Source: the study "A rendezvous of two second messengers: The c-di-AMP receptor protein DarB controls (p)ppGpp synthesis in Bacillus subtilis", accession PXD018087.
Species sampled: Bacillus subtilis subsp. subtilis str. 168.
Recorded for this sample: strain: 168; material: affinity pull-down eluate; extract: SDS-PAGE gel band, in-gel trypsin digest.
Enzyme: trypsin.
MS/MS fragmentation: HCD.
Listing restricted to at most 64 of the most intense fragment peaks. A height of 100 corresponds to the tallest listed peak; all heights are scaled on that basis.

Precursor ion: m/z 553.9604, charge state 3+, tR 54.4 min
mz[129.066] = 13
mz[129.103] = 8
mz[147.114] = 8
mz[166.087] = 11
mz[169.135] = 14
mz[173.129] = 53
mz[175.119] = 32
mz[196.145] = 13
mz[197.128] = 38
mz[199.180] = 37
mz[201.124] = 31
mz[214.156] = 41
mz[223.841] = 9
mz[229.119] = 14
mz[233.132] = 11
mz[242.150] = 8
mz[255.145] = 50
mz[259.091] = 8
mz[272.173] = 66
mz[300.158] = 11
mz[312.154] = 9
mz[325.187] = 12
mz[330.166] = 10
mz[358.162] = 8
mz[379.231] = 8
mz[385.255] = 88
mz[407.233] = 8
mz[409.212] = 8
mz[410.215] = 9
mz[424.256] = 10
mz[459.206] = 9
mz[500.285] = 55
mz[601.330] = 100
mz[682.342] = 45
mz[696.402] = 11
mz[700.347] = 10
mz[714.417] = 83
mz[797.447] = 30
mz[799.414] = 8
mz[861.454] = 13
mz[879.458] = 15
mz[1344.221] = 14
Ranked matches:
1. QITVEEVM[Oxidation]LTDIPR	0.99
PTMs: oxidation on M8
Chemical formula: C71H122N18O25S
Calculated mass: 1658.8549 Da
Matched intensity: 74%
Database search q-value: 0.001
Species: Bacillus subtilis
Neutral mass: 1658.859 Da
Peptide ends: one end was not made by the enzyme
Residues the ladder does not order: Q1-I2, T3-E6
Peak annotations:
mz,ion
175.119,y(1)
272.173,y(2)
385.255,y(3)
500.285,y(4)
601.330,y(5)
714.417,y(6)
861.454,y(7)
242.150,b(2)
700.347,b(6)
799.414,b(7)
255.145,y(2)-NH3
696.402,y(6)-H2O
325.187,b(3)-H2O
424.256,b(4)-H2O
682.342,b(6)-H2O
214.156,a(2)
173.129,internal TV-CO
201.124,internal TV
229.119,internal VE
259.091,internal EE
312.154,internal TVE-H2O
330.166,internal TVE
358.162,internal VEE
459.206,internal TVEE